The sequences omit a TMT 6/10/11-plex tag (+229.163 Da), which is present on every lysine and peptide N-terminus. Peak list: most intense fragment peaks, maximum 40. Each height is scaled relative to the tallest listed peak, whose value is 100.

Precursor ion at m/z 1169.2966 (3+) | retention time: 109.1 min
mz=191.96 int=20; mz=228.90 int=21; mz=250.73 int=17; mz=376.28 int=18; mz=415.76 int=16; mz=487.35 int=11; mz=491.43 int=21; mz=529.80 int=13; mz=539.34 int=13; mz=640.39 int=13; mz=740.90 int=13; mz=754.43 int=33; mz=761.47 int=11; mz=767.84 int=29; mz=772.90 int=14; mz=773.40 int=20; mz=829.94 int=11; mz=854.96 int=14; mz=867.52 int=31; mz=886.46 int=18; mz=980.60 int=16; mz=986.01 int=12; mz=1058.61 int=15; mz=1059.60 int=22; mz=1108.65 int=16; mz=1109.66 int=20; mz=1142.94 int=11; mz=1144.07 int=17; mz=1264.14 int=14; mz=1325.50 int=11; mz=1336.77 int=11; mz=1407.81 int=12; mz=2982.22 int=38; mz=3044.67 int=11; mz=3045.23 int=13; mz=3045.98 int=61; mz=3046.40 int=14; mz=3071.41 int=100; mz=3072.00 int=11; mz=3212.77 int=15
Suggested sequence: KQDNNPNM[Oxidation]QLNAQQADIQIINTYK
How sure: 95%
Mods: oxidation on M8; Molecular formula: C142[13C]12H252N39[15N]3O48S; Mass error: +2.2 ppm; Cleavages seen: 14 of 23; Order not fixed by the main ion series: K1-D3, P6-Q9, L10-N11, A12-Q13, D16-I17
Explained peaks:
376.28: y1
539.34: y2
640.39: y3
754.43: y4
867.52: y5
980.60: y6
1108.65: y7
1336.77: y9
1407.81: y10
415.76: b3++
1058.61: b5
529.80: b5++
772.90: b9++
886.46: b11++
986.01: b13++
773.40: b9++ M+1
1109.66: y7 M+1

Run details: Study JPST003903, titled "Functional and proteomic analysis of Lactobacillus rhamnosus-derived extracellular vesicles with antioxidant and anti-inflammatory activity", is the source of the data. The sample is from Lacticaseibacillus rhamnosus. Proteins were subjected to digestion with trypsin. Fragmented by HCD.